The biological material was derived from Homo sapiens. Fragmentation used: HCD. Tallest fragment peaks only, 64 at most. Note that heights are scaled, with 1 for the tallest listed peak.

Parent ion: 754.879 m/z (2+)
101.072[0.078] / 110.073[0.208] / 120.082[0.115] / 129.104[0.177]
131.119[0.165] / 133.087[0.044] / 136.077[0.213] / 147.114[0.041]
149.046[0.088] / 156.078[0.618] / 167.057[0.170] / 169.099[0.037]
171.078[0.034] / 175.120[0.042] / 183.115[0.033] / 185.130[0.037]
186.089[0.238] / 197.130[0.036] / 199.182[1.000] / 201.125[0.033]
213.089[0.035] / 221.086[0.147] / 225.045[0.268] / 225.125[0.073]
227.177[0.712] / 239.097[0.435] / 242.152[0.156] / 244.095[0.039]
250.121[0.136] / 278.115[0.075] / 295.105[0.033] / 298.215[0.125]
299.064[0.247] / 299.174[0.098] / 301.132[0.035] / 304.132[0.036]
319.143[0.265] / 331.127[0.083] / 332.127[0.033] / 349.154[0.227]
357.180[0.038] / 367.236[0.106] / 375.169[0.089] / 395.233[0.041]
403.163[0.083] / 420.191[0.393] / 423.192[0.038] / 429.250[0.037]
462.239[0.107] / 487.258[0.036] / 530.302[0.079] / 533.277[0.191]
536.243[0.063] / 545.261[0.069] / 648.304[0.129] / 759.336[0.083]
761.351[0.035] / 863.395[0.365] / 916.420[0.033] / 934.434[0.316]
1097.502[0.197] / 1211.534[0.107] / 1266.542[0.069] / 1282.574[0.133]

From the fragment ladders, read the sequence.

The precursor appears at m/z 754.879 with charge 2+; its neutral mass is 1507.743 Da.

With water plus a proton (19.018) as the starting point, the y ladder from the C-terminus reads:
y1 156.078: +137.060 = H
y2 319.143: +163.065 = Y
y3 420.191: +101.048 = T
y4 533.277: +113.086 = L/I
y5 648.304: +115.027 = perhaps D
y7 863.395: +215.091 = possibly N + T, or Q + S (order not shown)
y8 934.434: +71.039 = A
y9 1097.502: +163.068 = Y
y10 1211.534: +114.032 = N
y11 1282.574: +71.040 = A
Delta (MH+ - last y): 226.18 = perhaps L/I + L/I

b series, read from the N-terminus, starting from a proton (1.007):
b2 227.177: +226.170 = perhaps L/I + L/I
b3 298.215: +71.038 = A

Reading, N- to C-terminus: [gap 226.170]ANYA[gap 215.091][gap 115.027]LTYH (unresolved stretches are given as masses). Each L may be isoleucine.

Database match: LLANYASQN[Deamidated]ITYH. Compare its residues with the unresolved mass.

- LL: calculated 226.168, observed 226.170
- SQ: calculated 215.091, observed 215.091
- N[Deamidated]: calculated 115.027, observed 115.027
Whole peptide: calculated 1507.731 Da, measured 1507.743.

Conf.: 0.99
Matched peaks: {"199.182": "a2", "227.177": "b2", "156.078": "y1", "420.191": "y3", "863.395": "y7", "934.434": "y8", "319.143": "y2", "186.089": "internal AN", "349.154": "internal ANY", "136.077": "Y immonium", "110.073": "H immonium", "1097.502": "y9", "533.277": "y4", "250.121": "internal NY-CO", "1282.574": "y11", "648.304": "y5", "298.215": "b3", "1211.534": "y10", "462.239": "internal LANY", "299.174": "internal LAN", "759.336": "y6-NH3", "331.127": "internal SQN[Deamidated]", "101.072": "Q immonium", "278.115": "internal NY", "395.233": "b4-NH3", "244.095": "internal QN[Deamidated]", "357.180": "internal QN[Deamidated]I", "423.192": "y7-H2O^2", "185.130": "internal LA", "301.132": "y2-H2O", "916.420": "y8-H2O"}